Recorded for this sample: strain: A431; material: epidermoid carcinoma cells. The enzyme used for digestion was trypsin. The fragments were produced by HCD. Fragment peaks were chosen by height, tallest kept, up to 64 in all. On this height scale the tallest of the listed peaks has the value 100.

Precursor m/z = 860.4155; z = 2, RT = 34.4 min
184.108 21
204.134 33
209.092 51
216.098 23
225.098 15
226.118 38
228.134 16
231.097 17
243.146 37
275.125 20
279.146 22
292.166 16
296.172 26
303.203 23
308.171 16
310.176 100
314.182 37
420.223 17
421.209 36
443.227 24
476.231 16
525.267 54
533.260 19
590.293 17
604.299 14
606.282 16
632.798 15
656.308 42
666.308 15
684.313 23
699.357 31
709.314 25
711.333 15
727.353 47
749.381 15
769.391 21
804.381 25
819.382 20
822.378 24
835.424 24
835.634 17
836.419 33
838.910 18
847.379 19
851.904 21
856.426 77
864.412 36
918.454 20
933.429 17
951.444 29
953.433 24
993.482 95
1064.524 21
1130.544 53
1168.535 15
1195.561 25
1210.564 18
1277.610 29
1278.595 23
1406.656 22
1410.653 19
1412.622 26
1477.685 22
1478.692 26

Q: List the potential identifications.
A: NKAEFHHSIMSQYK
Assignment confidence: almost certain, 99%
Runners-up: n/a

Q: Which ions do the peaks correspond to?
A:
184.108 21 ?
204.134 33 ?
209.092 51 ?
216.098 23 int. SQ
225.098 15 int. HS
226.118 38 b2-NH3
228.134 16 ?
231.097 17 ?
243.146 37 b2
275.125 20 int. HH
279.146 22 ?
292.166 16 y2-H2O
296.172 26 b3-H2O
303.203 23 ?
308.171 16 ?
310.176 100 y2
314.182 37 b3
420.223 17 y3-H2O
421.209 36 y3-NH3
443.227 24 b4
476.231 16 ?
525.267 54 y4
533.260 19 ?
590.293 17 b5
604.299 14 ?
606.282 16 ?
632.798 15 b11-H2O^2
656.308 42 y5
666.308 15 ?
684.313 23 ?
699.357 31 a6
709.314 25 ?
711.333 15 ?
727.353 47 b6
749.381 15 ?
769.391 21 y6
804.381 25 ?
819.382 20 ?
822.378 24 ?
835.424 24 ?
835.634 17 ?
836.419 33 a7
838.910 18 ?
847.379 19 b7-NH3
851.904 21 parent-NH3^2
856.426 77 y7
864.412 36 b7
918.454 20 ?
933.429 17 b8-H2O
951.444 29 b8
953.433 24 ?
993.482 95 y8
1064.524 21 b9
1130.544 53 y9
1168.535 15 ?
1195.561 25 b10
1210.564 18 ?
1277.610 29 y10
1278.595 23 ?
1406.656 22 y11
1410.653 19 b12
1412.622 26 ?
1477.685 22 y12
1478.692 26 y12 iso1